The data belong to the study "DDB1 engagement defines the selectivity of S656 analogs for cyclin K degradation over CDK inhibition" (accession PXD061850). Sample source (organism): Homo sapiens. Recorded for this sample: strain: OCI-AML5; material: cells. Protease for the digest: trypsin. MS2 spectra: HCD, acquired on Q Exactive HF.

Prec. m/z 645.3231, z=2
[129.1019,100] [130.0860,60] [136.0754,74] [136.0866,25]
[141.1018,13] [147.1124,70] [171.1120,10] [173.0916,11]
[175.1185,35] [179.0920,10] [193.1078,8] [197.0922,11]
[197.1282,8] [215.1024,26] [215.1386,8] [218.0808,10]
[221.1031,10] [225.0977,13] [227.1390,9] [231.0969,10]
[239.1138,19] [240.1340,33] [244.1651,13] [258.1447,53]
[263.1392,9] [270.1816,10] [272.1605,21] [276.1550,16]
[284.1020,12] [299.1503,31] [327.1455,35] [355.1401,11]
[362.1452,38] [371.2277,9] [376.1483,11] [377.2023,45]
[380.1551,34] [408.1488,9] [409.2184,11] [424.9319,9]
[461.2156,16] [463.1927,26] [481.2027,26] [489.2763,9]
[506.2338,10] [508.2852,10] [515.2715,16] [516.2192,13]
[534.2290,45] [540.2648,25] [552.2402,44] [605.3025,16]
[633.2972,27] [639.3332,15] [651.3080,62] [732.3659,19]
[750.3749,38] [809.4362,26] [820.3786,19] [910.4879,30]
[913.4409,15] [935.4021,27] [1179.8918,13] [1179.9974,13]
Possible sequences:
  [Delta:H(2)C(2)]-ESHTAVVYTEK - 0.85
Modifications: an acetaldehyde adduct on the N-terminus
Theoretical neutral mass: 1288.6299 Da
Bond coverage: 8 of 10
Taxon: Homo sapiens
Measured neutral mass: 1288.632 Da
Residues whose order the peaks leave open: E1-H3
Peaks accounted for: {"y1+ +K": 147.1124, "y2+ +E": 276.1550, "y3+ +T": 377.2023, "y4+ +Y": 540.2648, "y5+ +V": 639.3332, "y7+ +AV": 809.4362, "y8+ +T": 910.4879, "b3+ +[Delta:H(2)C(2)]-ESH": 380.1551, "b4+ +T": 481.2027, "b5+ +A": 552.2402, "b6+ +V": 651.3080, "b7+ +V": 750.3749, "b8+ +Y": 913.4409, "y1-H2O+": 129.1019, "y1-NH3+": 130.0860, "y2-H2O+": 258.1447, "y9-H2O++": 515.2715, "b3-H2O+": 362.1452, "b4-H2O+": 463.1927, "b5-H2O+": 534.2290, "b6-H2O+": 633.2972, "b7-H2O+": 732.3659, "a2+": 215.1024, "internal-AV": 171.1120, "internal-TA": 173.0916, "internal-HT-H2O": 221.1031, "internal-SH": 225.0977, "internal-TE": 231.0969, "internal-HT": 239.1138, "internal-VY": 263.1392, "internal-AVV": 270.1816, "internal-TAV": 272.1605, "internal-TAVV": 371.2277, "internal-HTAV": 409.2184, "Imm-Y": 136.0754}